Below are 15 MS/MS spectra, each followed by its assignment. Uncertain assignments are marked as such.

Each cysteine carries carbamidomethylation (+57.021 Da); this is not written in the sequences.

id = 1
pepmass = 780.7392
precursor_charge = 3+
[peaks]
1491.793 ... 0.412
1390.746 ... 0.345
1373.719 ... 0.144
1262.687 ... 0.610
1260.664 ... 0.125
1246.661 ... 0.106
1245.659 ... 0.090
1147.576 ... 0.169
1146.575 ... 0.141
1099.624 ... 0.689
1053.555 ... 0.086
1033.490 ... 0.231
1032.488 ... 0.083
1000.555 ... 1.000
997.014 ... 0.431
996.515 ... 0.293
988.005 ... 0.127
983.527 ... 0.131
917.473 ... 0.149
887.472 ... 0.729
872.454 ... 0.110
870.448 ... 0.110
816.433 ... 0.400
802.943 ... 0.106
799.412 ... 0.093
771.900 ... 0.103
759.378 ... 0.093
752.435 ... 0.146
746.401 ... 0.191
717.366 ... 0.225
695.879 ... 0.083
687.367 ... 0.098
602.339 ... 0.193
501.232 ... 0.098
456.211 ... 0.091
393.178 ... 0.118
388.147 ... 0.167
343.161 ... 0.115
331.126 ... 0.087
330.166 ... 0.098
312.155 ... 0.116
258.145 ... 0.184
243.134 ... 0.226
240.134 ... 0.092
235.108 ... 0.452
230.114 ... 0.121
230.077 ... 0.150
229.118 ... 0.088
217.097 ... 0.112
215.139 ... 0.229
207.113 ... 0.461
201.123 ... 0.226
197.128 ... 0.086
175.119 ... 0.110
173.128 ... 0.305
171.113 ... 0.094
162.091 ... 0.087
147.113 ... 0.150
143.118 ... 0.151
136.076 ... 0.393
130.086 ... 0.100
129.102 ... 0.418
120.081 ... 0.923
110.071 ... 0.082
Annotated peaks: {"147.113": "y1 +K", "602.339": "y5", "717.366": "y6 +D", "816.433": "y7 +V", "887.472": "y8 +A", "1000.555": "y9 +L", "1099.624": "y10 +V", "1262.687": "y11 +Y", "1390.746": "y12 +Q", "695.879": "y12^2", "1491.793": "y13 +T", "746.401": "y13^2", "802.943": "y14^2 +L", "917.473": "y16^2 +ND", "996.515": "y18^2 +GT", "235.108": "b2 +FS", "129.102": "y1-18", "130.086": "y1-17", "258.145": "y2-17", "799.412": "y7-17", "870.448": "y8-17", "983.527": "y9-17", "1245.659": "y11-17", "1373.719": "y12-17", "687.367": "y12-17^2", "988.005": "y18-17^2", "217.097": "b2-18", "207.113": "a2", "143.118": "int. IG-28", "171.113": "int. IG", "173.128": "int. SI-28", "197.128": "int. LT-18", "201.123": "int. SI", "215.139": "int. LT", "229.118": "int. DL", "230.077": "int. ND", "230.114": "int. TQ", "312.155": "int. DLT-18", "330.166": "int. DLT", "331.126": "int. TND", "343.161": "int. NDL", "388.147": "int. GTND", "393.178": "int. TQY", "120.081": "imm. F", "136.076": "imm. Y", "997.014": "y18^2 M+1", "1246.661": "y11-17 M+1"}
Sequences that fit:
- FSIGTNDLTQYVLAVDRGNQK at M+1 90%
Monoisotopic mass: 2338.1917 Da
Explained intensity: 85%

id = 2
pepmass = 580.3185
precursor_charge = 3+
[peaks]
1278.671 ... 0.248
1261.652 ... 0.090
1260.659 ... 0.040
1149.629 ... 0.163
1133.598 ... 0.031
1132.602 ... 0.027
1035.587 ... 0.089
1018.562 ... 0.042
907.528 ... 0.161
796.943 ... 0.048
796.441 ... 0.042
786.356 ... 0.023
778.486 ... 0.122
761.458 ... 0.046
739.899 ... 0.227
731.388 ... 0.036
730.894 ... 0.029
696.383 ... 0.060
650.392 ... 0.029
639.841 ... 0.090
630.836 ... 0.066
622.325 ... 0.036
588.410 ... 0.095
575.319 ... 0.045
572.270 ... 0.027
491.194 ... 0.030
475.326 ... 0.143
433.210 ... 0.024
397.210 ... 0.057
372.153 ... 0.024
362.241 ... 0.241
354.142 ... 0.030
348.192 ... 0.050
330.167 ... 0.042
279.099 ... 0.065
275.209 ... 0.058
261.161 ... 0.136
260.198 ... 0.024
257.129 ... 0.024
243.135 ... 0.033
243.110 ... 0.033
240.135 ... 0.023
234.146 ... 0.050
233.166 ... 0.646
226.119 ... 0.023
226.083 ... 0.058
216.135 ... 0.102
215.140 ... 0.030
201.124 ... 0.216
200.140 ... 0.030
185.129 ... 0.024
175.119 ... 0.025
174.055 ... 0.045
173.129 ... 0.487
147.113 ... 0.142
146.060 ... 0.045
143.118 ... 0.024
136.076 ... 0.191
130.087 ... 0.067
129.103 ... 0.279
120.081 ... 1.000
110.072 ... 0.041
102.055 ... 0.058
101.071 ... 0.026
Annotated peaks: no assignments
Sequences that fit: unidentified

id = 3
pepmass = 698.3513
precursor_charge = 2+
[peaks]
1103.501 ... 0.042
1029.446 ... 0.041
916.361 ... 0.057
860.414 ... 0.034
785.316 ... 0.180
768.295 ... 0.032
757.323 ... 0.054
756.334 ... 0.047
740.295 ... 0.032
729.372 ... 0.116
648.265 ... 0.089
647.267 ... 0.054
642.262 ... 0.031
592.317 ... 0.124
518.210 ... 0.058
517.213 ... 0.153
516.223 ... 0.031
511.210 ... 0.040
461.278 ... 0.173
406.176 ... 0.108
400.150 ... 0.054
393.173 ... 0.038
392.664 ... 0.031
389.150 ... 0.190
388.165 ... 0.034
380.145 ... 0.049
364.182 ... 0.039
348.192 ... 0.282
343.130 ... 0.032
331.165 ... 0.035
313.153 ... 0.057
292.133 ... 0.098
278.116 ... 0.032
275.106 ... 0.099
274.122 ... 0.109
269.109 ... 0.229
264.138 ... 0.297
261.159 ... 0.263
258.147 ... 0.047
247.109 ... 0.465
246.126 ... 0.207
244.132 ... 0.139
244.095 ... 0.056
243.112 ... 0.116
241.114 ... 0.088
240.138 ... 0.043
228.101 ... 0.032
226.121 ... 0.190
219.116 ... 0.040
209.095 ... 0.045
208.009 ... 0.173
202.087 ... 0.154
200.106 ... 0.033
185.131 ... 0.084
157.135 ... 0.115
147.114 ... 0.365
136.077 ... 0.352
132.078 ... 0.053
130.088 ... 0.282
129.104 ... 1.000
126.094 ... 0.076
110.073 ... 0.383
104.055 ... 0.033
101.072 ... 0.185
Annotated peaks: no assignments
Sequences that fit: none found

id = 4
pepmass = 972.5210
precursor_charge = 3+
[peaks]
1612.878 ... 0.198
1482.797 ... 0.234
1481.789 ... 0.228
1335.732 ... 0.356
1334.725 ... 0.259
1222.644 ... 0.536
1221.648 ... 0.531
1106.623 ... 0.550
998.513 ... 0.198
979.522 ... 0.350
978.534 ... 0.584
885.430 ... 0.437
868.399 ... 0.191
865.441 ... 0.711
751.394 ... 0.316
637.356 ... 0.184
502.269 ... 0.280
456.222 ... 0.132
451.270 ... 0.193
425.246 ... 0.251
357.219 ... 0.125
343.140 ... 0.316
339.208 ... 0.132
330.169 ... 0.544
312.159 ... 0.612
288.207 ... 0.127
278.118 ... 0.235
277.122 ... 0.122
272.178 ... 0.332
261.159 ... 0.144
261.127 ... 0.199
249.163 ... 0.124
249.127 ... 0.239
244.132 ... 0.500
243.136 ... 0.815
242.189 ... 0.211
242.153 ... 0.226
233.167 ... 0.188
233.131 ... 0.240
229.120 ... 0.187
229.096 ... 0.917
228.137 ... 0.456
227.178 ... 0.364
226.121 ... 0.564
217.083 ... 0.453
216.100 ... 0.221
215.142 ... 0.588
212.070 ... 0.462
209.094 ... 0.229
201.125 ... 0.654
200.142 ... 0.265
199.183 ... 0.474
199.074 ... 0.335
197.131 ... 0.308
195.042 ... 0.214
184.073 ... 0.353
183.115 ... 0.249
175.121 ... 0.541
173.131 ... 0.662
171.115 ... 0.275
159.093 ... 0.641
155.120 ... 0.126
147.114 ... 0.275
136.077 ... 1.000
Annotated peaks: {"175.121": "y1 +R", "288.207": "y2 +I", "451.270": "y3 +Y", "637.356": "y4 +W", "751.394": "y5 +N", "865.441": "y6 +N", "978.534": "y7 +L", "1106.623": "y8 +K", "1221.648": "y9 +D", "1334.725": "y10 +I", "1481.789": "y11 +F", "312.159": "int. SIE-18", "330.169": "int. SIE", "357.219": "int. IDK", "136.077": "imm. Y", "159.093": "imm. W", "979.522": "y7 M+1", "1222.644": "y9 M+1", "1335.732": "y10 M+1", "1482.797": "y11 M+1"}
Sequences that fit:
- [Acetyl]-YNLTKSIESLLEFIDKLNNWYIR at M+1 50%
- [Acetyl]-YN[Deamidated]LTKSIESLLEFIDKLNNWYIR 40%
The 1 Da shift has two readings: isotope or deamidation.

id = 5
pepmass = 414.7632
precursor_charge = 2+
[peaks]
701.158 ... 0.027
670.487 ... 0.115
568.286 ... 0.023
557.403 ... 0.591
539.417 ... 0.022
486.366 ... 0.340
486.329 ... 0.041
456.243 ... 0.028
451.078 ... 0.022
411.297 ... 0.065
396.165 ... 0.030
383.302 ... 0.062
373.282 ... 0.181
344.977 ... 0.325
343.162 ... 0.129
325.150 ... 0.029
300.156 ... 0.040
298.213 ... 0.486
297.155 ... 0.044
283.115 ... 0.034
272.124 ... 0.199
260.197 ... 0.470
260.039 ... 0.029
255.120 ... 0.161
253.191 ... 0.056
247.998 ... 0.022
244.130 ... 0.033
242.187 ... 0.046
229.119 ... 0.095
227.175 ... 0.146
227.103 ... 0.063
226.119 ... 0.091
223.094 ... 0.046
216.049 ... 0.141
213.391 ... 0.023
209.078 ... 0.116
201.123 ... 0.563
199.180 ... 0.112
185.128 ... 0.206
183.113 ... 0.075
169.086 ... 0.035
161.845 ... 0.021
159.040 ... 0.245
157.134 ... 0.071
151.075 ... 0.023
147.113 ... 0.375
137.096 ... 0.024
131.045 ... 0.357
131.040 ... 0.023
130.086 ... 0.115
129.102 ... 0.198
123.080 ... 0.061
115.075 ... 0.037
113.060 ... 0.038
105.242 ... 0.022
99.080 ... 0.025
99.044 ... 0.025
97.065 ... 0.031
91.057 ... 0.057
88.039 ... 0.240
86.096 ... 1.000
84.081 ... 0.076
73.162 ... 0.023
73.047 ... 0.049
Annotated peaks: {"147.113": "y1 +K", "260.197": "y2 +I", "373.282": "y3 +I", "486.366": "y4 +L", "557.403": "y5 +A", "670.487": "y6 +L", "129.102": "y1-18", "130.086": "y1-17", "242.187": "y2-18", "298.213": "int. LAL", "411.297": "int. LALI", "84.081": "imm. K-17", "86.096": "imm. L/I", "88.039": "imm. D"}
Sequences that fit:
- [Acetyl]-DLALIIK at M+1 90%
Monoisotopic mass: 826.5164 Da
Explained intensity: 51%

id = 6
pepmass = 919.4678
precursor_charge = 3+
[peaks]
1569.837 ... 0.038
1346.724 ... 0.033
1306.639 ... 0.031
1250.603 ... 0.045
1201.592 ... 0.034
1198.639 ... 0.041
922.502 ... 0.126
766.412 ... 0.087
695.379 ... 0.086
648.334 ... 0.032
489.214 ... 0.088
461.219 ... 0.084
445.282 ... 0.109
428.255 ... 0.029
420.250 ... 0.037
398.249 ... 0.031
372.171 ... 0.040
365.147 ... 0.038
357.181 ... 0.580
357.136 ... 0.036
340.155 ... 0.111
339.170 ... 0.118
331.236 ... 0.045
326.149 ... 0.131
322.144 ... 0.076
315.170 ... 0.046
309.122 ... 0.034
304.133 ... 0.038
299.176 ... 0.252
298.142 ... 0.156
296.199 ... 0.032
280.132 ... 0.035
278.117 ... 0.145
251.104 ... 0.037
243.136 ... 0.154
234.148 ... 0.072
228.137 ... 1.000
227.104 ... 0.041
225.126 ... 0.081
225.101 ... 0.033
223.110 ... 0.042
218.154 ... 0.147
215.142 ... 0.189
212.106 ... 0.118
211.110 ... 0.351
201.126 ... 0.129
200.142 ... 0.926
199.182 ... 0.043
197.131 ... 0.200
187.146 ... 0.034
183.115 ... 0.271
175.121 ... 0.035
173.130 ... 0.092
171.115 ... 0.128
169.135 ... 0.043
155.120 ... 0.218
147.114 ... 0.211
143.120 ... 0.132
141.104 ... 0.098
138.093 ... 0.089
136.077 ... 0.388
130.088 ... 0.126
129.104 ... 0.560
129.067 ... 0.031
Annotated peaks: no assignments
Sequences that fit: no confident match

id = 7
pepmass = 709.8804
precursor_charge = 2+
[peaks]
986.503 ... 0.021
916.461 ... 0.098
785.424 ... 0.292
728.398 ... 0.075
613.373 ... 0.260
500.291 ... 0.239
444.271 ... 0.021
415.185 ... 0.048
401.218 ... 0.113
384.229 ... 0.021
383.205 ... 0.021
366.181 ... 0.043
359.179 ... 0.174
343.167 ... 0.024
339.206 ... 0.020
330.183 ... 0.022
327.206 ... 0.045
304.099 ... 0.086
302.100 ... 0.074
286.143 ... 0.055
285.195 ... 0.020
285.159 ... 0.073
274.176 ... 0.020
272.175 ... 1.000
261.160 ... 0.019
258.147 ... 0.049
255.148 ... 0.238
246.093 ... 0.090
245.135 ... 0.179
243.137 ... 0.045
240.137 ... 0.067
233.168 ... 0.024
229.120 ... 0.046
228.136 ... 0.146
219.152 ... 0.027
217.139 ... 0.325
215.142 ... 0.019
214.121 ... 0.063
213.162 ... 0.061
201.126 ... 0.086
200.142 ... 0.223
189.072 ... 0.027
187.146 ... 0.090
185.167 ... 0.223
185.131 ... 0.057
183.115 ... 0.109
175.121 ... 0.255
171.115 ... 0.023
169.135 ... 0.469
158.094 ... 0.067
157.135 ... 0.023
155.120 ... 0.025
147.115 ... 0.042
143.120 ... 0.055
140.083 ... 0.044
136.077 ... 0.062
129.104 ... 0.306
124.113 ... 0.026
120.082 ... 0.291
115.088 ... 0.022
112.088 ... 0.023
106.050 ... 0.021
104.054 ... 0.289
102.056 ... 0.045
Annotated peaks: {"175.121": "y1 +R", "272.175": "y2 +P", "401.218": "y3 +E", "500.291": "y4 +V", "613.373": "y5 +L", "728.398": "y6 +D", "785.424": "y7 +G", "916.461": "y8 +M", "158.094": "y1-17", "255.148": "y2-17", "383.205": "y3-18", "261.160": "a2", "183.115": "int. VT-18", "185.167": "int. LV-28", "187.146": "int. TL-28", "189.072": "int. MG", "201.126": "int. VT", "213.162": "int. LV", "215.142": "int. TL", "217.139": "int. LM-28", "229.120": "int. DL", "245.135": "int. LM", "286.143": "int. GDL", "304.099": "int. MGD", "102.056": "imm. E", "104.054": "imm. M", "112.088": "imm. R-17", "120.082": "imm. F"}
Sequences that fit:
- [Acetyl]-FVTLMGDLVEPR 99%
Monoisotopic mass: 1417.7275 Da
Explained intensity: 65%

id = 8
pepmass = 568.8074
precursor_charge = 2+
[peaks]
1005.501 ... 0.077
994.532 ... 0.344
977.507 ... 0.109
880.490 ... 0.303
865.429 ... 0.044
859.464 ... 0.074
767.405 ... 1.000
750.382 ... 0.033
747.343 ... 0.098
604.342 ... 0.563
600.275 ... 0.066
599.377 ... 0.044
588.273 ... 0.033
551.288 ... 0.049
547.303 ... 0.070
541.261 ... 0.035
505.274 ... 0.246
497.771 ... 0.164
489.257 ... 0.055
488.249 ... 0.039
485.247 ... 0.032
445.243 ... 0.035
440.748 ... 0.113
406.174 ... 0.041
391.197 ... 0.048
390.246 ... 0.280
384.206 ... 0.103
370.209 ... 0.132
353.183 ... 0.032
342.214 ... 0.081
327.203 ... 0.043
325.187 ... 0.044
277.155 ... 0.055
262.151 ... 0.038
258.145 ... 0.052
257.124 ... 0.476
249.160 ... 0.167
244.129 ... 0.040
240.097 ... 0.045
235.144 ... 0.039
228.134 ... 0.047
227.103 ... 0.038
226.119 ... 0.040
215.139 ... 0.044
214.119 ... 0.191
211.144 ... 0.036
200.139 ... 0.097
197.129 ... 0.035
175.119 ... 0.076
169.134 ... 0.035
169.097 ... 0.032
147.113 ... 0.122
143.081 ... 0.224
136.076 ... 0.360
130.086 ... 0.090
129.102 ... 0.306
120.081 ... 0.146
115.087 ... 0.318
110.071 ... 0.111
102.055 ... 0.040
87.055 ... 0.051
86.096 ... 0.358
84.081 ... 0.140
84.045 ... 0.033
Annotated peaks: {"175.119": "y1 +R", "262.151": "y2 +S", "390.246": "y3 +K", "505.274": "y4 +D", "604.342": "y5 +V", "767.405": "y6 +Y", "384.206": "y6^2", "880.490": "y7 +L", "440.748": "y7^2", "994.532": "y8 +N", "497.771": "y8^2", "488.249": "y4-17", "750.382": "y6-17", "977.507": "y8-17", "489.257": "y8-17^2", "228.134": "a2", "244.129": "int. DK", "249.160": "int. LY-28", "277.155": "int. LY", "391.197": "int. NLY", "84.081": "imm. K-17", "86.096": "imm. L/I", "87.055": "imm. N", "136.076": "imm. Y"}
Sequences that fit:
- [Acetyl]-VNLYVDKSR at M+1 85%
Monoisotopic mass: 1134.6033 Da
Explained intensity: 57%

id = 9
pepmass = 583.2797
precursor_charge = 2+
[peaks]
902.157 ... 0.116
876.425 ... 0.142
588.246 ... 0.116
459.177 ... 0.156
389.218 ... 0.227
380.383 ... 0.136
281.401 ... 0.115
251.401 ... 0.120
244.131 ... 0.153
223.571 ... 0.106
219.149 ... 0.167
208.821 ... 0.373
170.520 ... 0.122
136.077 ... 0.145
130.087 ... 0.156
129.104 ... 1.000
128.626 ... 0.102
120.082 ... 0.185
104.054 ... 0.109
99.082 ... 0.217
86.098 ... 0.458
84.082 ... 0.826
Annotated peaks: no assignments
Sequences that fit: no confident match

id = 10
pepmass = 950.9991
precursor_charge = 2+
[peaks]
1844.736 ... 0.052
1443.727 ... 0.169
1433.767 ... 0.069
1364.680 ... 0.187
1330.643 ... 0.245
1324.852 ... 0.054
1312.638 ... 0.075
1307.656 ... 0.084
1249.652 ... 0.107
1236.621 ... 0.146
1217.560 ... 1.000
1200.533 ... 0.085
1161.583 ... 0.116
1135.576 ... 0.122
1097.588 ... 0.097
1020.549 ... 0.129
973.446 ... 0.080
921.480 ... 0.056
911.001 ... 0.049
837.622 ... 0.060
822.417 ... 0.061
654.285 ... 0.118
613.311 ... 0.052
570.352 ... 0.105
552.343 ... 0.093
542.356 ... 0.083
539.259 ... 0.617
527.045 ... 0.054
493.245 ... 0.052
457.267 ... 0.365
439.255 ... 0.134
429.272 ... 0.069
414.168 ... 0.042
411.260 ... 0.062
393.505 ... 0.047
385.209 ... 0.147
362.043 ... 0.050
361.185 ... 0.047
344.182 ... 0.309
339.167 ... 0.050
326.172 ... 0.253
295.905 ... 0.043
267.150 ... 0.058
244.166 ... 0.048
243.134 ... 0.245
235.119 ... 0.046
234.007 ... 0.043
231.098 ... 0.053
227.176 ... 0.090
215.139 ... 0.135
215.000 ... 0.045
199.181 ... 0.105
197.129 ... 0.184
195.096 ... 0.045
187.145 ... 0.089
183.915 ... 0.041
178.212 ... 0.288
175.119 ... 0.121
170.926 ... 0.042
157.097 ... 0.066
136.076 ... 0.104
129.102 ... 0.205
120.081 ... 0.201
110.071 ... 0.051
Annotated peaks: {"175.119": "y1 +R", "539.259": "y4 +SYN", "654.285": "y5 +N[Deamidated]", "973.446": "y8 +TFA", "1217.560": "y10 +PF", "1330.643": "y11 +L", "1443.727": "y12 +I", "215.139": "b2 +LT", "344.182": "b3 +E", "457.267": "b4 +I", "570.352": "b5 +I", "1200.533": "y10-17", "1312.638": "y11-18", "197.129": "b2-18", "326.172": "b3-18", "439.255": "b4-18", "552.343": "b5-18", "187.145": "a2", "429.272": "a4", "542.356": "a5", "199.181": "int. II-28", "227.176": "int. II", "231.098": "int. TE", "243.134": "int. EI", "493.245": "int. PFTF", "120.081": "imm. F", "136.076": "imm. Y"}
Sequences that fit:
- LTEIILPFTFAN[Deamidated]SYNR at M+1 95%
Monoisotopic mass: 1898.9778 Da
Explained intensity: 64%

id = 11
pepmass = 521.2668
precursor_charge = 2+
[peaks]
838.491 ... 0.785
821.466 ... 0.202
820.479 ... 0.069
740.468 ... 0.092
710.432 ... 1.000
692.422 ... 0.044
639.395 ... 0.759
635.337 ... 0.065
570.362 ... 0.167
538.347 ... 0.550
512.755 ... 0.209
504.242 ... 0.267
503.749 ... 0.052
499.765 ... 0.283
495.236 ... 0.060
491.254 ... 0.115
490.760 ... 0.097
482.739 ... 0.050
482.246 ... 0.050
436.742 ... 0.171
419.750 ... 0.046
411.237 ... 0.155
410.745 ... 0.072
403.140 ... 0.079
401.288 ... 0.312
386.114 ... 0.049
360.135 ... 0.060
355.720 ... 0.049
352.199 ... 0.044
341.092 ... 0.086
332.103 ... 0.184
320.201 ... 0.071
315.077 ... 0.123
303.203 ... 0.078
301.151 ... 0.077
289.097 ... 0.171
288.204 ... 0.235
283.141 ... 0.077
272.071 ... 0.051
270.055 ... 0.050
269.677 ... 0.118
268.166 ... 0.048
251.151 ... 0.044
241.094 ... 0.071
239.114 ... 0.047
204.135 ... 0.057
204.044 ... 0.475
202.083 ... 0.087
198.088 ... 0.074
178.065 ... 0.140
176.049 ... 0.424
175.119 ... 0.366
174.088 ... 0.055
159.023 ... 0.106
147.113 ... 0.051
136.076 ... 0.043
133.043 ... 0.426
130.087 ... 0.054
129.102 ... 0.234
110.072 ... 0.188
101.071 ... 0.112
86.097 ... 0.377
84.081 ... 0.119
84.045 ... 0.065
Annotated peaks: {"175.119": "y1 +R", "288.204": "y2 +I", "401.288": "y3 +L", "538.347": "y4 +H", "269.677": "y4^2", "639.395": "y5 +T", "320.201": "y5^2", "710.432": "y6 +A", "355.720": "y6^2", "838.491": "y7 +Q", "419.750": "y7^2", "692.422": "y6-18", "820.479": "y7-18", "821.466": "y7-17", "410.745": "y7-18^2", "411.237": "y7-17^2", "239.114": "int. TH", "251.151": "int. HL", "283.141": "int. QAT-18", "301.151": "int. QAT", "352.199": "int. THL", "84.045": "imm. Q-17", "86.097": "imm. L/I", "101.071": "imm. Q", "110.072": "imm. H", "133.043": "imm. C(cam)"}
Sequences that fit:
- [Acetyl]-CQATHLIR at M+1 90%
Monoisotopic mass: 1039.5233 Da
Explained intensity: 58%

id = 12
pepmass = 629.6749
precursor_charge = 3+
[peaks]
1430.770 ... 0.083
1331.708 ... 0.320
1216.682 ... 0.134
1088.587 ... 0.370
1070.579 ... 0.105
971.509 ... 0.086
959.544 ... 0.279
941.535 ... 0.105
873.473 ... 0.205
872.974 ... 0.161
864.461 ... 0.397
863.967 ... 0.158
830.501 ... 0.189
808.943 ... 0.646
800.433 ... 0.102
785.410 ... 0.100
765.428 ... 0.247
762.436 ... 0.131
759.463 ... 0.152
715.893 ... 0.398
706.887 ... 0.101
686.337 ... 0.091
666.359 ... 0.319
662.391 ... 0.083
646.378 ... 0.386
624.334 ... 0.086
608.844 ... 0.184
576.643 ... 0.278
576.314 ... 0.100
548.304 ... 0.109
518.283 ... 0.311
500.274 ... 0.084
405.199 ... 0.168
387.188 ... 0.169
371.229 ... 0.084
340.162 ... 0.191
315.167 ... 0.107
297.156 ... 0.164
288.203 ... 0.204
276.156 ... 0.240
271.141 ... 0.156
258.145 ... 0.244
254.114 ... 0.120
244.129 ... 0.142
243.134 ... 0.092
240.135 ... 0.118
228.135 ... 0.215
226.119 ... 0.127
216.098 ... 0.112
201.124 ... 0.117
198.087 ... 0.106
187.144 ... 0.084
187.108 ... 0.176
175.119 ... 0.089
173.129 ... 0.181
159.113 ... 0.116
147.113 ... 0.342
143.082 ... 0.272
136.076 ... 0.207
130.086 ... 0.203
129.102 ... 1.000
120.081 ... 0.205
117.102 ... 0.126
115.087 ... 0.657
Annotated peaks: {"147.113": "y1 +K", "276.156": "y2 +E", "405.199": "y3 +E", "518.283": "y4 +L", "646.378": "y5 +K", "759.463": "y6 +I", "830.501": "y7 +A", "959.544": "y8 +E", "1088.587": "y9 +E", "1216.682": "y10 +K", "608.844": "y10^2", "1331.708": "y11 +D", "666.359": "y11^2", "1430.770": "y12 +V", "715.893": "y12^2", "765.428": "y13^2 +V", "808.943": "y14^2 +S", "872.974": "y15^2 +Q", "129.102": "y1-18", "130.086": "y1-17", "258.145": "y2-18", "387.188": "y3-18", "500.274": "y4-18", "371.229": "y6-18^2", "941.535": "y8-18", "1070.579": "y9-18", "706.887": "y12-18^2", "800.433": "y14-17^2", "863.967": "y15-18^2", "864.461": "y15-17^2", "159.113": "int. SV-28", "187.108": "int. SV", "198.087": "int. QS-18", "216.098": "int. QS", "243.134": "int. LE", "244.129": "int. DK", "297.156": "int. QSV-18", "315.167": "int. QSV", "873.473": "y15^2 M+1"}
Sequences that fit:
- [Acetyl]-VQSVVDKEEAIKLEEK at M+1 80%
- [Acetyl]-VQ[Deamidated]SVVDKEEAIKLEEK 20%
The 1 Da shift has two readings: isotope or deamidation.

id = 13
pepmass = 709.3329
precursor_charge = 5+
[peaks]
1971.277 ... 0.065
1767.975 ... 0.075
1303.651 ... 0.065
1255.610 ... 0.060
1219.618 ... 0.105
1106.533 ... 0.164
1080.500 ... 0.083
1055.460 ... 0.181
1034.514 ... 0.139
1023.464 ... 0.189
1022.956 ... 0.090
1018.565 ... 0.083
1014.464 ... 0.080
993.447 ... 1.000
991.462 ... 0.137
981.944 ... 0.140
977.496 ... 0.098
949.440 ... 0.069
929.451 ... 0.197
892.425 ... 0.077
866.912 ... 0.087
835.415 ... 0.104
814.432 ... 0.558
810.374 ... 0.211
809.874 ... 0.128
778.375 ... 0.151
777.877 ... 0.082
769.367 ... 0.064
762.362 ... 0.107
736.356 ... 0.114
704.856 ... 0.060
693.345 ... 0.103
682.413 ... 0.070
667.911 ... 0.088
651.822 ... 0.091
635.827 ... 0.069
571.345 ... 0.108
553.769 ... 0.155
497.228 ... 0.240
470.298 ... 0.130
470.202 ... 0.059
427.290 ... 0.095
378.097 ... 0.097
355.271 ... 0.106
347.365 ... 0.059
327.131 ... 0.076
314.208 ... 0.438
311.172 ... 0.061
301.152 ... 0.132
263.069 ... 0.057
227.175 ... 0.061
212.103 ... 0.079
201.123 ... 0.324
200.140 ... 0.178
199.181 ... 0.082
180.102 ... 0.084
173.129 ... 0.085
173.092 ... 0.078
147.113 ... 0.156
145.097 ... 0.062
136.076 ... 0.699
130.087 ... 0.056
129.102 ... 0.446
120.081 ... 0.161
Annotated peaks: no assignments
Sequences that fit: unassigned

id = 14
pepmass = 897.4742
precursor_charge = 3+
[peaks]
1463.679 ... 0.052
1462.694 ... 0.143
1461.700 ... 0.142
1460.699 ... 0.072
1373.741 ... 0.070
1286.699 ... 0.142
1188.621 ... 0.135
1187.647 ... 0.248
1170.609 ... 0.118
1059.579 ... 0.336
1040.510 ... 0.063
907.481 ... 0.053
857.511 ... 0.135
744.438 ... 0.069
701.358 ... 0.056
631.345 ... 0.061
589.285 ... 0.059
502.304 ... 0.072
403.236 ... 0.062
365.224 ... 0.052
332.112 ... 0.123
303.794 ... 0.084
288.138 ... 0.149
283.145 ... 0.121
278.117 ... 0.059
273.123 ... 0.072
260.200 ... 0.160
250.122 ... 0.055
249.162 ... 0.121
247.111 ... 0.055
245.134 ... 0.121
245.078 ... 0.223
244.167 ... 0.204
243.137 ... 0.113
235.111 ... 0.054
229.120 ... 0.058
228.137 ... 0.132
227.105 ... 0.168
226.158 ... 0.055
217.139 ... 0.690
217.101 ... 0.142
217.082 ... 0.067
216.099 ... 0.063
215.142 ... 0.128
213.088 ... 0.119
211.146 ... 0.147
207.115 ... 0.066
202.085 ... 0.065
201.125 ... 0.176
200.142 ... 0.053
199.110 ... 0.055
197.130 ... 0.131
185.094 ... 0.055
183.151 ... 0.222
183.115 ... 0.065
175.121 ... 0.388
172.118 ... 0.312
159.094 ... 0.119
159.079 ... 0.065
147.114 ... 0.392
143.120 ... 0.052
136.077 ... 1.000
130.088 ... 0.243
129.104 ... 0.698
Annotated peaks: no assignments
Sequences that fit: unidentified

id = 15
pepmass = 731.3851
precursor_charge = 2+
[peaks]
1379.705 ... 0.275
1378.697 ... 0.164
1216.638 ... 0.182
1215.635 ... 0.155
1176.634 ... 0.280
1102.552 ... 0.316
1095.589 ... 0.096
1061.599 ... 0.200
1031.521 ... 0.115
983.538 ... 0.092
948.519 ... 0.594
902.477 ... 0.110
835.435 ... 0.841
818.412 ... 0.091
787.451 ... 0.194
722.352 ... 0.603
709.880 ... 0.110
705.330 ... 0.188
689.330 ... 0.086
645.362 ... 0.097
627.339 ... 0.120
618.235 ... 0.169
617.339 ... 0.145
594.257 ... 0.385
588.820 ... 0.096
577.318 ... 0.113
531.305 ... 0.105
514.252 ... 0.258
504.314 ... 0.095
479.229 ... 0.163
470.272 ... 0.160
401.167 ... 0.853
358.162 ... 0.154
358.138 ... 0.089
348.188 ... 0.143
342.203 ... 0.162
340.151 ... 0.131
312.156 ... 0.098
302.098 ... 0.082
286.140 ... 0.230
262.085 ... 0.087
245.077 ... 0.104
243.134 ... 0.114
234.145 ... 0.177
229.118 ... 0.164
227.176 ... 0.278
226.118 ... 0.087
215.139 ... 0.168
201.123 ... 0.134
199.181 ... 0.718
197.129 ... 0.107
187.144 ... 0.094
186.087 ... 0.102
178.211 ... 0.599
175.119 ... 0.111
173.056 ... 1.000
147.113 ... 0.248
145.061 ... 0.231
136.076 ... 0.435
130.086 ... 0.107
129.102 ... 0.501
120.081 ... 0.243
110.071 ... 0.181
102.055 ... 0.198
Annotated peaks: {"147.113": "y1 +K", "234.145": "y2 +S", "348.188": "y3 +N", "479.229": "y4 +M", "594.257": "y5 +D", "722.352": "y6 +K", "835.435": "y7 +L", "948.519": "y8 +I", "1061.599": "y9 +L", "531.305": "y9^2", "1176.634": "y10 +D", "588.820": "y10^2", "645.362": "y11^2 +L", "129.102": "y1-18", "130.086": "y1-17", "705.330": "y6-17", "818.412": "y7-17", "342.203": "int. LDL", "102.055": "imm. E"}
Sequences that fit:
- [Acetyl]-ELDLILKDMNSK at M+1 90%
Monoisotopic mass: 1459.7592 Da
Explained intensity: 35%

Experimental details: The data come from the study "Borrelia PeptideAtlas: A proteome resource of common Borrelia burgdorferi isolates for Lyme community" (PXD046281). Species of origin: Borreliella burgdorferi.